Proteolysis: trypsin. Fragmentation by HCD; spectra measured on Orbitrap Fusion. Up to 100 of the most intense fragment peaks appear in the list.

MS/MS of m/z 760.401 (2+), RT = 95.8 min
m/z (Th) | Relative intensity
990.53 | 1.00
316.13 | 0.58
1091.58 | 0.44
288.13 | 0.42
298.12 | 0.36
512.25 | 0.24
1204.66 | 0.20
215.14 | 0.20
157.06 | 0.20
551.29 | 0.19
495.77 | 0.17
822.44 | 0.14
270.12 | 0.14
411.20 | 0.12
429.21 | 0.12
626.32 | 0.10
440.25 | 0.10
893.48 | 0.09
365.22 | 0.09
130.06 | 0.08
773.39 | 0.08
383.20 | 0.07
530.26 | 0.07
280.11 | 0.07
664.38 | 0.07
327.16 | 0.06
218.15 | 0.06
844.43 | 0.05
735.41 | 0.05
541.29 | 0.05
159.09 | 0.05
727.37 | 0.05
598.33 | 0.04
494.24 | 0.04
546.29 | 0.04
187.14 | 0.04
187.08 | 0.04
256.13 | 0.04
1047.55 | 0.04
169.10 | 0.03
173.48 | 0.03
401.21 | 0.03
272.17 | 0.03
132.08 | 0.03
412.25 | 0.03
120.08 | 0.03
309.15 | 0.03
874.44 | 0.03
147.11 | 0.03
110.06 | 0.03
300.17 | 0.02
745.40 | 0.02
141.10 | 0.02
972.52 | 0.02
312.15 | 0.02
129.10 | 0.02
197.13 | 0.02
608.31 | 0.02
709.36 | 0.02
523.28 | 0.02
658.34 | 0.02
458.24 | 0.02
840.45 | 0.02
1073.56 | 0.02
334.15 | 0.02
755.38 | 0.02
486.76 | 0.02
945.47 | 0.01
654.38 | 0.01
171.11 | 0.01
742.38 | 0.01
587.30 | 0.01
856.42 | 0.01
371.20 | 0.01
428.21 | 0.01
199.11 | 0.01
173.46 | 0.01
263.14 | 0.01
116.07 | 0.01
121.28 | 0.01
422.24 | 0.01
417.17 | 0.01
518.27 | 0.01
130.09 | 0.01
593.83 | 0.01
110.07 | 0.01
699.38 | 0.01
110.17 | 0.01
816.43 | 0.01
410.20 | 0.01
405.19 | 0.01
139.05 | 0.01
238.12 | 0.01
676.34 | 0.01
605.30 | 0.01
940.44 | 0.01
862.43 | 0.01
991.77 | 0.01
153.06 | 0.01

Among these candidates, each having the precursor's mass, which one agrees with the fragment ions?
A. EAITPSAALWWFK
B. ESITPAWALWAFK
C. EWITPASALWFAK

EWITPASALWFAK, candidate C.

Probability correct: 0.99
Matched peaks: 120.08 (imm(F)) | 129.10 (y_1-H2O+) | 130.09 (y_1-NH3+) | 141.10 (int PA-CO) | 147.11 (y_1+) | 159.09 (imm(W)) | 169.10 (int PA) | 171.11 (int TP-CO) | 187.14 (int IT-CO) | 197.13 (int IT-H2O) | 199.11 (int TP) | 215.14 (int IT) | 218.15 (y_2+) | 238.12 (int PAS-H2O) | 256.13 (int PAS) | 272.17 (int WI-CO) | 288.13 (a_2+) | 298.12 (b_2-H2O+) | 300.17 (int WI) | 316.13 (b_2+) | 327.16 (int PASA) | 334.15 (int WF) | 365.22 (y_3+) | 371.20 (int ALW) | 401.21 (a_3+) | 405.19 (int WFA) | 411.20 (b_3-H2O+) | 429.21 (b_3+) | 440.25 (int PASAL) | 458.24 (int SALW) | 486.76 (y_9-H2O++) | 495.77 (y_9++) | 512.25 (b_4-H2O+) | 518.27 (int ALWF) | 530.26 (b_4+) | 546.29 (y_10++) | 551.29 (y_4+) | 593.83 (y_11-H2O++) | 626.32 (int PASALW) | 664.38 (y_5+) | 735.41 (y_6+) | 822.44 (y_7+) | 856.42 (b_8+) | 893.48 (y_8+) | 972.52 (y_9-H2O+) | 990.53 (y_9+) | 1091.58 (y_10+) | 1204.66 (y_11+)